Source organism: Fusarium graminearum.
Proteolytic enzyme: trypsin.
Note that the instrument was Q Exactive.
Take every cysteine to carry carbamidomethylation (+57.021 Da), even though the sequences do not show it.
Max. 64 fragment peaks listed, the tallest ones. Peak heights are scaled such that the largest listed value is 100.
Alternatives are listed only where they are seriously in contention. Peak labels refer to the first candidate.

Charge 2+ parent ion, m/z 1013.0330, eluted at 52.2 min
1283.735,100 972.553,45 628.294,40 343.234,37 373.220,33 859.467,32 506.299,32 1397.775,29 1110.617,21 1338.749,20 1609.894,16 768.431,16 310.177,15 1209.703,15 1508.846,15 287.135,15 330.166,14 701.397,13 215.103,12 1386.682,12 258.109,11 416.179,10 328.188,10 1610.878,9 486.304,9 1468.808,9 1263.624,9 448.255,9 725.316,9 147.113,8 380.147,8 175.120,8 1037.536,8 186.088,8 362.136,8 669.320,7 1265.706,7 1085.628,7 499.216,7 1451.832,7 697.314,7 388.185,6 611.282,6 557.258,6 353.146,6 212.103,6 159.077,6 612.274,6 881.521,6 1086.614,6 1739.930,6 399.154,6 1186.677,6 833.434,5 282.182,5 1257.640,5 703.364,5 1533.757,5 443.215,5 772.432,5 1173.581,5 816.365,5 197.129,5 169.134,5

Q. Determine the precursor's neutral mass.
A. The m/z less the proton mass (1.00728), all multiplied by 2, is 2024.051 Da.

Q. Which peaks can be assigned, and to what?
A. 147.113: y(1) +K, 343.234: y(3) +PV, 506.299: y(4) +Y, 768.431: y(6) +YV, 881.521: y(7) +L, 1110.617: y(9) +TQ, 1209.703: y(10) +V, 1338.749: y(11) +E, 1451.832: y(12) +L, 1508.846: y(13) +G, 1609.894: y(14) +T, 159.077: b(2) +TG, 287.135: b(3) +Q, 416.179: b(4) +E, 816.365: b(8), 1257.640: b(12), 399.154: b(4)-NH3, 499.216: b(5)-H2O, 669.320: b(7)-H2O, 388.185: a(4), 330.166: internal-EVT

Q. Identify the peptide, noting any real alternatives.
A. TGQETGLEVTQLYVYPVK
Estimated confidence: confident
Probable co-eluting peptide: DTYLFGGVNDAAVAEAEGVK/2 at m/z 1013.49, with 380.147: b(3), 703.364: y(7), 1173.581: y(12), 1386.682: y(15), 1533.757: y(16)